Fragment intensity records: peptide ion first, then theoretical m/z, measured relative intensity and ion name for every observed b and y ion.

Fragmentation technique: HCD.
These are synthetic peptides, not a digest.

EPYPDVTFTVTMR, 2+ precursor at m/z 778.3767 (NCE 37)
[175.119, 31] y1,
[227.103, 18] b2,
[306.159, 9] y2,
[407.207, 18] y3,
[506.276, 14] y4,
[583.797, 4] y10++,
[607.323, 35] y5,
[665.329, 2] y11++,
[754.392, 50] y6,
[855.439, 97] y7,
[954.508, 67] y8,
[1069.535, 47] y9,
[1166.587, 100] y10,
[1329.651, 14] y11

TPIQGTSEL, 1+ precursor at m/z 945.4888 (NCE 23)
[440.250, 87] b4,
[497.272, 29] b5,
[598.320, 63] b6,
[634.304, 66] y6,
[685.352, 31] b7,
[747.388, 30] y7,
[814.394, 100] b8

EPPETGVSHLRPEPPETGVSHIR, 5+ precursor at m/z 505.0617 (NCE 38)
[175.119, 37] y1,
[213.135, 17] y3++,
[227.103, 100] b2,
[256.651, 24] y4++,
[257.149, 7] y7+++,
[288.203, 25] y2,
[306.185, 6] y5++,
[324.155, 21] b3,
[334.696, 8] y6++,
[385.219, 6] y7++,
[401.875, 8] b11+++,
[425.262, 33] y3,
[434.226, 35] b12+++,
[453.198, 4] b4,
[498.267, 12] y9++,
[509.591, 9] b14+++,
[512.294, 94] y4,
[546.793, 21] y10++,
[575.645, 6] y15+++,
[602.309, 37] b11++,
[611.267, 9] b6,
[611.362, 16] y5,
[650.836, 25] b12++,
[668.384, 46] y6,
[690.368, 11] y19+++,
[763.884, 9] b14++,
[769.432, 49] y7,
[794.434, 11] y14++,
[862.963, 6] y15++,
[898.474, 24] y8,
[906.479, 5] y16++,
[995.527, 17] y9,
[1092.580, 6] y10,
[1203.612, 5] b11

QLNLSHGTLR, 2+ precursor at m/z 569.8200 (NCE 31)
[175.119, 17] y1,
[242.150, 19] b2,
[288.203, 5] y2,
[292.169, 13] y5++,
[335.685, 9] y6++,
[356.193, 16] b3,
[389.251, 6] y3,
[392.227, 9] y7++,
[446.272, 46] y4,
[449.249, 22] y8++,
[469.277, 3] b4,
[505.791, 19] y9++,
[583.331, 58] y5,
[670.363, 100] y6,
[783.447, 30] y7,
[897.490, 98] y8,
[964.521, 1] b9,
[1010.574, 6] y9

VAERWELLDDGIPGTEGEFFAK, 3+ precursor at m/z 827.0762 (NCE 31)
[147.113, 7] y1,
[171.113, 2] b2,
[218.150, 6] y2,
[365.218, 5] y3,
[442.735, 2] b7++,
[456.257, 1] b4,
[499.277, 2] b8++,
[512.287, 7] y4,
[541.761, 64] y10++,
[556.790, 2] b9++,
[641.329, 2] y5,
[642.815, 6] b11++,
[698.351, 15] y6,
[699.357, 5] b12++,
[771.378, 16] b6,
[827.393, 19] y7,
[884.462, 18] b7,
[928.441, 10] y8,
[985.463, 24] y9,
[997.547, 10] b8,
[1082.515, 100] y10,
[1112.573, 12] b9,
[1227.600, 15] b10,
[1284.622, 74] b11,
[1397.706, 28] b12

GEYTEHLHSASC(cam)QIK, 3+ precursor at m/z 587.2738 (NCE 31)
[147.113, 14] y1,
[187.071, 48] b2,
[260.197, 8] y2,
[318.163, 1] y5++,
[350.135, 7] b3,
[388.255, 2] y3,
[415.688, 1] b7++,
[451.182, 3] b4,
[465.727, 9] y8++,
[484.217, 6] b8++,
[522.269, 5] y9++,
[527.733, 3] b9++,
[548.286, 4] y4,
[563.252, 1] b10++,
[590.798, 31] y10++,
[635.318, 13] y5,
[655.320, 30] y11++,
[686.783, 2] b12++,
[705.843, 79] y12++,
[706.355, 64] y6,
[717.284, 2] b6,
[750.812, 4] b13++,
[787.375, 100] y13++,
[793.387, 33] y7,
[830.368, 4] b7,
[930.446, 25] y8,
[1043.530, 7] y9,
[1180.589, 1] y10

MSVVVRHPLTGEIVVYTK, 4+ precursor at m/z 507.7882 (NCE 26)
[147.113, 6] y1,
[248.160, 13] y2,
[255.650, 6] y4++,
[305.184, 5] y5++,
[318.148, 1] b3,
[411.224, 29] y3,
[417.217, 1] b4,
[436.236, 3] b12+++,
[510.292, 56] y4,
[510.295, 56] b9++,
[560.818, 2] b10++,
[589.329, 7] b11++,
[604.024, 1] y16+++,
[609.361, 27] y5,
[633.035, 3] y17+++,
[653.850, 100] b12++,
[672.386, 2] b6,
[710.392, 62] b13++,
[722.445, 2] y6,
[759.927, 11] b14++,
[809.445, 6] b7

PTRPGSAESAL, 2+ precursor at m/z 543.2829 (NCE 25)
[132.102, 26] y1,
[203.139, 42] y2,
[290.171, 20] y3,
[355.209, 22] b3,
[398.701, 28] b8++,
[442.217, 83] b9++,
[477.736, 100] b10++,
[667.352, 11] b7,
[731.357, 16] y8,
[796.395, 50] b8,
[883.427, 34] b9,
[954.464, 44] b10,
[988.506, 14] y10

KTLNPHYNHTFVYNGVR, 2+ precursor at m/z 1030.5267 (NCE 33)
[175.119, 14] y1,
[608.315, 12] y5,
[691.389, 11] b6,
[707.383, 11] y6,
[753.865, 37] y12++,
[802.392, 100] y13++,
[854.452, 45] y7,
[859.413, 16] y14++,
[865.426, 9] b14++,
[955.500, 34] y8,
[966.479, 37] y16++,
[968.495, 10] b8,
[1092.558, 36] y9,
[1206.601, 68] y10,
[1369.665, 45] y11,
[1506.724, 14] y12,
[1603.776, 41] y13

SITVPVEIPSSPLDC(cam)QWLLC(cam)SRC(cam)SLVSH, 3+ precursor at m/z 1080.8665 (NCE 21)
[156.077, 3] y1,
[201.123, 25] b2,
[243.109, 5] y2,
[302.171, 76] b3,
[342.177, 2] y3,
[401.239, 63] b4,
[498.292, 4] b5,
[597.361, 4] b6,
[726.403, 6] b7,
[839.487, 8] b8,
[903.416, 2] y14++,
[945.457, 1] y8,
[1065.998, 3] y17++,
[1105.488, 2] y9,
[1109.514, 1] y18++,
[1153.030, 2] y19++,
[1201.556, 84] y20++,
[1258.098, 10] y21++,
[1322.620, 8] y22++,
[1372.154, 3] y23++,
[1420.680, 100] y24++,
[1517.735, 1] y12

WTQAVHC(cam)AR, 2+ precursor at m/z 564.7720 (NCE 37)
[175.119, 54] y1,
[246.156, 12] y2,
[272.126, 22] y4++,
[288.134, 13] b2,
[321.661, 8] y5++,
[357.179, 4] y6++,
[406.187, 44] y3,
[416.193, 5] b3,
[421.208, 3] y7++,
[471.732, 14] y8++,
[487.230, 5] b4,
[543.246, 91] y4,
[642.314, 60] y5,
[713.351, 100] y6,
[841.410, 84] y7,
[942.457, 52] y8

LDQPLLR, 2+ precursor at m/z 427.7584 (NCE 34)
[175.119, 29] y1,
[229.118, 17] b2,
[249.674, 3] y4++,
[288.203, 11] y2,
[357.177, 4] b3,
[371.216, 1] y6++,
[401.287, 10] y3,
[498.340, 100] y4,
[626.398, 34] y5,
[741.425, 38] y6